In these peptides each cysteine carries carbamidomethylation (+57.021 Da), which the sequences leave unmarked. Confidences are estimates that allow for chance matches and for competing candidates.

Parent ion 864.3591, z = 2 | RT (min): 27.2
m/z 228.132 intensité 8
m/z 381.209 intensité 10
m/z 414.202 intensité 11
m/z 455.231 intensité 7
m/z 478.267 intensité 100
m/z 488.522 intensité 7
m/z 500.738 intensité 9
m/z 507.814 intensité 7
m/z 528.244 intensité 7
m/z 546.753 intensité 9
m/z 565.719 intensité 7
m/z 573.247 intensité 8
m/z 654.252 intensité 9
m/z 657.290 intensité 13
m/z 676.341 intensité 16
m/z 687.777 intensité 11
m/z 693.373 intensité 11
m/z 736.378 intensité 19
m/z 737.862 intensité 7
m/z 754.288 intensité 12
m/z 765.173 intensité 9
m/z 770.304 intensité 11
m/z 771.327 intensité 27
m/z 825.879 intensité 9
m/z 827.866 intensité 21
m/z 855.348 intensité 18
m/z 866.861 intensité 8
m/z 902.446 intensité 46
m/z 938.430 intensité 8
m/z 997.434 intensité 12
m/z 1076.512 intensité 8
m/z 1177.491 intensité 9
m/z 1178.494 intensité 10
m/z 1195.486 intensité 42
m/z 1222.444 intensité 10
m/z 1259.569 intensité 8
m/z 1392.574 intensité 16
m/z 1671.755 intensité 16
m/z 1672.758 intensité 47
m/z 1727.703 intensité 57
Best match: TSFFCQNCGTQYSK (weak, 60%)
Fragment assignments: 687.777 is y11-H2O(2+); 754.288 is b6-NH3; 771.327 is b6; 855.348 is precursor-H2O(2+); 1392.574 is y11

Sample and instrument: Material from Flavobacterium johnsoniae was analysed. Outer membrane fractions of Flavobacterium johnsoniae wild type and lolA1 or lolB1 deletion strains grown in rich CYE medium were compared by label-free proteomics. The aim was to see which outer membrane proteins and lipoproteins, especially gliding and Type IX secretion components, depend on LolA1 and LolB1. For digestion, trypsin was used. The data come from timsTOF Pro.